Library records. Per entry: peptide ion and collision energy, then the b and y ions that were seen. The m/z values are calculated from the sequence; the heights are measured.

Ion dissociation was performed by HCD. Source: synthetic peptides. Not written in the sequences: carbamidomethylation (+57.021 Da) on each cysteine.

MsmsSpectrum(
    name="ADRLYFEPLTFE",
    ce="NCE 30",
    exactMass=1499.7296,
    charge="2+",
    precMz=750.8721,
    peak_list=[(148.060, 20, "y1"), (295.129, 77, "y2"), (343.172, 5, "b3"), (383.698, 1, "b6²⁺"), (396.177, 14, "y3"), (448.219, 5, "b7²⁺"), (456.257, 4, "b4"), (496.745, 24, "b8²⁺"), (553.287, 4, "b9²⁺"), (603.811, 12, "b10²⁺"), (606.313, 26, "y5"), (619.320, 11, "b5"), (735.356, 2, "y6"), (766.388, 20, "b6"), (895.431, 100, "b7"), (992.484, 2, "b8"), (1105.568, 38, "b9"), (1206.615, 33, "b10"), (1353.684, 3, "b11")]
)

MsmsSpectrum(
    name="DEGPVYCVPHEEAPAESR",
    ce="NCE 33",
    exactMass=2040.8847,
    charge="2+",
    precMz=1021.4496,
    peak_list=[(175.119, 6, "y1"), (245.077, 2, "b2"), (262.151, 12, "y2"), (302.098, 7, "b3"), (391.194, 1, "y3"), (399.151, 7, "b4"), (498.219, 9, "b5"), (513.236, 4, "y9²⁺"), (559.283, 18, "y5"), (561.762, 9, "y10²⁺"), (611.297, 1, "y11²⁺"), (630.321, 16, "y6"), (661.283, 6, "b6"), (759.363, 10, "y7"), (772.844, 5, "y13²⁺"), (821.313, 4, "b7"), (870.904, 2, "y15²⁺"), (888.406, 10, "y8"), (899.415, 7, "y16²⁺"), (920.382, 2, "b8"), (1025.465, 7, "y9"), (1122.517, 100, "y10"), (1221.586, 11, "y11"), (1381.616, 9, "y12"), (1544.680, 3, "y13")]
)

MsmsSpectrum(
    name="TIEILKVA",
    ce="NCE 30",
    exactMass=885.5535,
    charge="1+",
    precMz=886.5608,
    peak_list=[(215.139, 31, "b2"), (317.218, 19, "y3"), (344.182, 100, "b3"), (430.302, 10, "y4"), (457.266, 71, "b4"), (570.350, 28, "b5"), (797.513, 35, "b7")]
)

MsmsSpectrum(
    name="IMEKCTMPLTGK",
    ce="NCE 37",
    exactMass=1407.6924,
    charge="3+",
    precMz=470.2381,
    peak_list=[(147.113, 24, "y1"), (204.134, 45, "y2"), (245.132, 12, "b2"), (305.182, 95, "y3"), (374.174, 5, "b3"), (418.266, 24, "y4"), (502.269, 1, "b4"), (515.319, 100, "y5"), (518.270, 6, "y9²⁺"), (646.359, 8, "y6"), (648.311, 1, "y11²⁺"), (662.300, 4, "b5"), (747.407, 6, "y7"), (763.348, 8, "b6"), (907.438, 11, "y8"), (1035.533, 2, "y9")]
)

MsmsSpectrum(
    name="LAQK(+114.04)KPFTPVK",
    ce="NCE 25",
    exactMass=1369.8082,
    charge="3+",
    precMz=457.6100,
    peak_list=[(147.113, 9, "y1"), (185.128, 20, "b2"), (313.187, 3, "b3"), (342.214, 4, "b5²⁺"), (343.234, 9, "y3"), (344.705, 11, "y6²⁺"), (408.753, 3, "y7²⁺"), (444.282, 4, "y4"), (514.798, 3, "b8²⁺"), (529.821, 21, "y8²⁺"), (555.325, 5, "b4"), (563.324, 2, "b9²⁺"), (591.350, 3, "y5"), (593.851, 48, "y9²⁺"), (612.859, 5, "b10²⁺"), (629.369, 100, "y10²⁺"), (683.420, 2, "b5"), (688.403, 23, "y6"), (816.498, 3, "y7"), (1058.636, 1, "y8")]
)